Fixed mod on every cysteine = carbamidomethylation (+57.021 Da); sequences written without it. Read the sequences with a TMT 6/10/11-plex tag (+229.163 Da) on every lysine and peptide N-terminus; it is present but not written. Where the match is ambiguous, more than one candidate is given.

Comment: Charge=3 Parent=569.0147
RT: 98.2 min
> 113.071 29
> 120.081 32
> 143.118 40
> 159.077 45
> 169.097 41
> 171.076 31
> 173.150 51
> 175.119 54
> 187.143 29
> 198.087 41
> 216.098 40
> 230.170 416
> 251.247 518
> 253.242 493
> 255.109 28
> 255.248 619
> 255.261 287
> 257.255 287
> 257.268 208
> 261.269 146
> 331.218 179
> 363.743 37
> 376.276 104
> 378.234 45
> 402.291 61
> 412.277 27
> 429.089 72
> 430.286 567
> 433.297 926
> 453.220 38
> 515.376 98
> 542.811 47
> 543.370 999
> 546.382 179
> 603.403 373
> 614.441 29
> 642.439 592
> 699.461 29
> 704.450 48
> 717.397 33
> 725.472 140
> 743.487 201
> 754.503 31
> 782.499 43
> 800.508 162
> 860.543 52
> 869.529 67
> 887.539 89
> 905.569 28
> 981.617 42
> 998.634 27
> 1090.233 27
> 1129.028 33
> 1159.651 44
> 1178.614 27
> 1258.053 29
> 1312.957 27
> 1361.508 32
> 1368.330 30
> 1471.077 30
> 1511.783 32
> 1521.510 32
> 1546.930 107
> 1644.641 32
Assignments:
543.370: b3
433.297: y2
642.439: b4
430.286: b2
230.170: whole tag
603.403: y4
743.487: b5
331.218: b1
546.382: y3
800.508: b6
725.472: b5-18
376.276: y1
515.376: a3
887.539: b7
869.529: b7-18
402.291: a2
704.450: y5
159.077: int(TG)
1159.651: b10
782.499: b6-18
198.087: int(NT-18)
216.098: int(NT)
614.441: a4
412.277: b2-18
Sequences that fit:
#1 TVIVTGSNTGIGK (99%)
PTMs: only the fixed ones | Formula: C69[13C]8H135N17[15N]2O23 | Precursor error: +2.1 ppm | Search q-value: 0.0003

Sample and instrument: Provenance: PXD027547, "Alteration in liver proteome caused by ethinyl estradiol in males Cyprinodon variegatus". The specimen is from Cyprinodon variegatus. Experimental condition: run type: fraction series; material: liver; sex: male; TMT mix: 5 ethinyl estradiol 100 ng/L pools and 5 solvent control (DMSO) pools; time: 7 days exposure. Protein cleavage by trypsin. MS instrument: LTQ Orbitrap Elite.